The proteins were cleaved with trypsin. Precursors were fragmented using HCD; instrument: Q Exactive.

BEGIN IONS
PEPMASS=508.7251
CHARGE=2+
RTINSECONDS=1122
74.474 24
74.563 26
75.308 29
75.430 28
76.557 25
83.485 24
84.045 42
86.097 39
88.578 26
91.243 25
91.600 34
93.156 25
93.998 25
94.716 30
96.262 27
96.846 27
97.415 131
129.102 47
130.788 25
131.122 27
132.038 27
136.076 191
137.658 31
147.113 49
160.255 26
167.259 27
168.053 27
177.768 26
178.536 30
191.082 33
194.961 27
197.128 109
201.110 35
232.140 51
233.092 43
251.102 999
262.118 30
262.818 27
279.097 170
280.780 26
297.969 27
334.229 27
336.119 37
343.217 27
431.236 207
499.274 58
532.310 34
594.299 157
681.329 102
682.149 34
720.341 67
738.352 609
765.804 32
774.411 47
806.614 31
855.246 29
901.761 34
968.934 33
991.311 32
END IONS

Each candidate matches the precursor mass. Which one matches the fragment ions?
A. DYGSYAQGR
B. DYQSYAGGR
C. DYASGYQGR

(A)

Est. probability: 99%
What each peak is:
m/z 251.102: a2
m/z 738.352: y7
m/z 431.236: y4
m/z 136.076: imm Y
m/z 279.097: b2
m/z 594.299: y5
m/z 681.329: y6
m/z 720.341: y7-H2O
m/z 232.140: y2
m/z 84.045: imm Q-NH3
m/z 336.119: b3